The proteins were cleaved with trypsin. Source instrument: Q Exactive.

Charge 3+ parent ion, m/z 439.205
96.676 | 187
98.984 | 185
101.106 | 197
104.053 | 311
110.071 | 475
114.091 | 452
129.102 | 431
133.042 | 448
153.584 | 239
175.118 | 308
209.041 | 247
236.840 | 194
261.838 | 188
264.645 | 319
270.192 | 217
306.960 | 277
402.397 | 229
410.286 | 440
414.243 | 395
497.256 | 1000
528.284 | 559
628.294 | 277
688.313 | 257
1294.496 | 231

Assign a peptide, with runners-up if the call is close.
RISGNC(cam)MGHQR (confidence 99%)

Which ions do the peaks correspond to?
y4 497.256 | b5 528.284 | immonium H 110.071 | immonium C(cam) 133.042 | b4 414.243 | b5^2+ 264.645 | immonium M 104.053 | y1 175.118 | y5 628.294 | b6 688.313 | b2 270.192

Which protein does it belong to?
Small ribosomal subunit protein bS18 (rpsR, A0A0K2G8B0), residues 49 to 59.

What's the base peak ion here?
The signal at m/z 497.256 corresponds to y4, namely the last 4 residues (GHQR), charge 1+.

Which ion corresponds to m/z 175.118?
The ion at m/z 175.118 is y1, corresponding to the last residue (R), charge 1+.

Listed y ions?
y1, y4 and y5.